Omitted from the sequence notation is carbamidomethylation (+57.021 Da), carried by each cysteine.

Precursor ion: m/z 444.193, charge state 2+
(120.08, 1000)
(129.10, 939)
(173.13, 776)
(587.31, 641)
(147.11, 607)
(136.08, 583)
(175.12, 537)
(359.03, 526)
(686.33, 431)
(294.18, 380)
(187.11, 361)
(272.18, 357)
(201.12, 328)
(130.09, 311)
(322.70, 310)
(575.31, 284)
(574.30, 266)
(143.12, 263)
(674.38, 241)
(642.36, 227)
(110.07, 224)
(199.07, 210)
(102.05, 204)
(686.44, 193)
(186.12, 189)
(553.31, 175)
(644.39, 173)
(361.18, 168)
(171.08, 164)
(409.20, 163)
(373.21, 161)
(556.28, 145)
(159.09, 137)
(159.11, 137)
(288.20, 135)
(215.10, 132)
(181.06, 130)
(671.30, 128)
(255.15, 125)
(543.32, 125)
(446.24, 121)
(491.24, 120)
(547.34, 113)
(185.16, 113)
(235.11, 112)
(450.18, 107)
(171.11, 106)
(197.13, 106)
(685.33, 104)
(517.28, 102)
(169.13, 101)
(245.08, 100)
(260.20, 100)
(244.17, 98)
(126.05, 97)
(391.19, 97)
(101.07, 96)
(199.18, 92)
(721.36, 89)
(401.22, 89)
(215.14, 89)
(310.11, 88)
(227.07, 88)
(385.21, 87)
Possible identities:
  ESDFDFK - confident
Chemical formula: C40H54N8O15
Stretches of unproven order: E1-S2
Assigned peaks: {"y1": 147.11, "y2": 294.18, "y3": 409.20, "y4": 556.28, "y5": 671.30, "y1-H2O": 129.10, "y1-NH3": 130.09, "y3-H2O": 391.19, "b2-H2O": 199.07, "a1": 102.05, "imm(F)": 120.08}

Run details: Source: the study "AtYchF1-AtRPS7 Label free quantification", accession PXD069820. The sample was prepared from Arabidopsis thaliana. The sample: material: whole seedlings; time: 11 days old. The digestion used trypsin. Which instrument and fragmentation? Orbitrap Fusion Lumos and HCD.